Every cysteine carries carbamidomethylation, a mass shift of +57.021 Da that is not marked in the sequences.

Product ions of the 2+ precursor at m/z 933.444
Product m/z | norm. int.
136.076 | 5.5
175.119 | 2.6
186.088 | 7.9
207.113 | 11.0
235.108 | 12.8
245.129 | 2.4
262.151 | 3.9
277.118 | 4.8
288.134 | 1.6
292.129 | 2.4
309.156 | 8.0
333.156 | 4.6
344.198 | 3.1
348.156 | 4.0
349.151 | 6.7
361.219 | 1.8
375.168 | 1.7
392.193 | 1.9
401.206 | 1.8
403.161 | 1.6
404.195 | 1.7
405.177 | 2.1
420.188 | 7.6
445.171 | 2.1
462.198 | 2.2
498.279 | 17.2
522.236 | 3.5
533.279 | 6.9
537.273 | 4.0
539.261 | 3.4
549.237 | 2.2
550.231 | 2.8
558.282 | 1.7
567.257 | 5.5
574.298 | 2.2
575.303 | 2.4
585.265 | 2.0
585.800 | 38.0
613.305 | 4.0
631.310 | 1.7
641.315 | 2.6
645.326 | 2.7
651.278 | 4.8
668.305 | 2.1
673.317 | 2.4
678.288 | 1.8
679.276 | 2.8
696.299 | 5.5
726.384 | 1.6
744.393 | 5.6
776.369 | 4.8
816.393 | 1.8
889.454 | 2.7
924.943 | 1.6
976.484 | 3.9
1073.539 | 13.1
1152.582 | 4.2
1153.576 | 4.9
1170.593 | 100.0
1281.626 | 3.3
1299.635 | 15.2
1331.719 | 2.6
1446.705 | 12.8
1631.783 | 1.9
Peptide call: AYGQFEPPSLYDHVSR
ID confidence: almost certain, 99%
Chemical formula: C85H120N22O26; Matched intensity: 83%; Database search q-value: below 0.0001; From protein: Ribonucleoside-diphosphate reductase (nrdA, A0A6L9JM42); Precursor neutral mass: 1864.873 Da
Peak identities: 136.076 (imm. Y), 175.119 (y(1)), 186.088 (internal GQ), 207.113 (a(2)), 235.108 (b(2)), 262.151 (y(2)), 277.118 (internal FE), 292.129 (b(3)), 333.156 (internal GQF), 349.151 (internal YGQ), 361.219 (y(3)), 392.193 (a(4)), 403.161 (b(4)-NH3), 405.177 (internal QFE), 420.188 (b(4)), 462.198 (internal GQFE), 498.279 (y(4)), 537.273 (y(9)^2+), 539.261 (a(5)), 550.231 (b(5)-NH3), 567.257 (b(5)), 585.800 (y(10)^2+), 613.305 (y(5)), 641.315 (y(11)-H2O^2+), 668.305 (a(6)), 673.317 (internal PPSLYD), 678.288 (b(6)-H2O), 679.276 (b(6)-NH3), 696.299 (b(6)), 776.369 (y(6)), 816.393 (y(14)^2+), 889.454 (y(7)), 976.484 (y(8)), 1073.539 (y(9)), 1152.582 (y(10)-H2O), 1153.576 (y(10)-H2O isotope), 1170.593 (y(10)), 1281.626 (y(11)-H2O), 1299.635 (y(11)), 1446.705 (y(12)), 1631.783 (y(14))

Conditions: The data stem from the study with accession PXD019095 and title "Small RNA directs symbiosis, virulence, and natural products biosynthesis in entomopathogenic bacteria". The sample originates from Photorhabdus laumondii. The digestion used trypsin. The spectra were recorded on Q Exactive.